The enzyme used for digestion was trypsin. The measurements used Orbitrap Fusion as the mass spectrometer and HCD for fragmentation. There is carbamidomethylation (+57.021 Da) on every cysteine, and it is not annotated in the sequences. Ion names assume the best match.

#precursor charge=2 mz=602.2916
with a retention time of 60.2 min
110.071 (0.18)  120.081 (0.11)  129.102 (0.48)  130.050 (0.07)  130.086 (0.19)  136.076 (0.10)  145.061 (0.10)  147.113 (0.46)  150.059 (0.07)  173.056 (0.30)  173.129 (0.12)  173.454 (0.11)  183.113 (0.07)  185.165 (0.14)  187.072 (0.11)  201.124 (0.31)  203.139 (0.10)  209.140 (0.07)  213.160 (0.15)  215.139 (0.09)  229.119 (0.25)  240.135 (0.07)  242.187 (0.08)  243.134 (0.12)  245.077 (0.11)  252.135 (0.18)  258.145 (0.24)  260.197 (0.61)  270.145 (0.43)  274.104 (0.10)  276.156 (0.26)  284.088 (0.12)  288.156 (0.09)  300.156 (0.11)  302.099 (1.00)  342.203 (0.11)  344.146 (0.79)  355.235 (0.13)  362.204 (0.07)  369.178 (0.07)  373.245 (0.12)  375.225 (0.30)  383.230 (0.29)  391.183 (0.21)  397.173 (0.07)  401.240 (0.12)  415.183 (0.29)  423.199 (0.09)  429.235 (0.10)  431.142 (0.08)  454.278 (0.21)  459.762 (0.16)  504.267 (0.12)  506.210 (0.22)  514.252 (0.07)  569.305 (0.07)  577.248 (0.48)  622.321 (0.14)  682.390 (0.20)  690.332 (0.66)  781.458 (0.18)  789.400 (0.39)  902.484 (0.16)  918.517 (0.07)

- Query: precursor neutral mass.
  1202.569 Da = 2 × (m/z − 1.00728).

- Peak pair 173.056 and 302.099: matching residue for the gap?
  Between the peaks lies a gap of 129.043, matching glutamate (E), for which the residue mass is 129.043.

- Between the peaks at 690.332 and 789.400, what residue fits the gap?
  Between the peaks lies a gap of 99.068, matching valine (V), for which the residue mass is 99.068.

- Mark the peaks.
  129.102 y1-H2O, 130.086 y1-NH3, 145.061 a2, 147.113 y1, 173.056 b2, 185.165 internal-LV-CO, 187.072 internal-GE, 213.160 internal-LV, 215.139 internal-EL-CO, 243.134 internal-EL, 245.077 internal-DE, 258.145 y2-H2O, 274.104 a3, 276.156 y2, 284.088 b3-H2O, 300.156 internal-GEL, 302.099 b3, 342.203 internal-ELV, 391.183 y3, 397.173 b4-H2O, 415.183 b4, 431.142 internal-ADDE, 506.210 y4, 514.252 b5, 577.248 y5, 690.332 y6, 789.400 y7, 902.484 y8

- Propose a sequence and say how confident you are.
  N[+0.9840]GELVIADDEK, 99%